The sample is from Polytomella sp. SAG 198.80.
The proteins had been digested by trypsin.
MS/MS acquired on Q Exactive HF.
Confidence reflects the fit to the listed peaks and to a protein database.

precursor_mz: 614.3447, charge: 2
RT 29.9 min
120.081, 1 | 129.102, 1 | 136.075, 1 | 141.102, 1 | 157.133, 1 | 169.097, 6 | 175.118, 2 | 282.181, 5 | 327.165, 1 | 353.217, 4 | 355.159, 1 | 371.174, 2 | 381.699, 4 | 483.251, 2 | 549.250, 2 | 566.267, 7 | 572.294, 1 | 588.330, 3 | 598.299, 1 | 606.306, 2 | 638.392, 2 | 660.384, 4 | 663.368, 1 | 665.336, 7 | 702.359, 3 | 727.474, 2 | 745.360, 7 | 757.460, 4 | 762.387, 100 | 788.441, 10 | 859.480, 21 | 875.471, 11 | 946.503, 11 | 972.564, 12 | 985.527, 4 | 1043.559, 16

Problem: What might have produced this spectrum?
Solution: ALPALPVGGNYR
Certainty: 99%

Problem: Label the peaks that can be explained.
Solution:
y7	762.387
y10	1043.559
y8	875.471
y9	946.503
y7-NH3	745.360
y5	566.267
y6	665.336
int(PA)	169.097
b3	282.181
b4	353.217
y7²⁺	381.699
y1	175.118
immonium Y	136.075
a2	157.133
int(PA-CO)	141.102

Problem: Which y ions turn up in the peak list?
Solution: y1, y5, y6, y7, y8, y9 and y10.

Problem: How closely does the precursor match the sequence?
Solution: Calculated m/z 614.3459 implies an error of -1.9 ppm.

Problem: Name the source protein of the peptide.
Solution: glucose-1-phosphate adenylyltransferase (PPAR00522_LOCUS6179, A0A6U0V060, Polytomella parva), residues 106 to 117.

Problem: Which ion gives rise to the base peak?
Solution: The peak at m/z 762.387 is the ion y7, which here means the last 7 residues (PVGGNYR), charge 1+.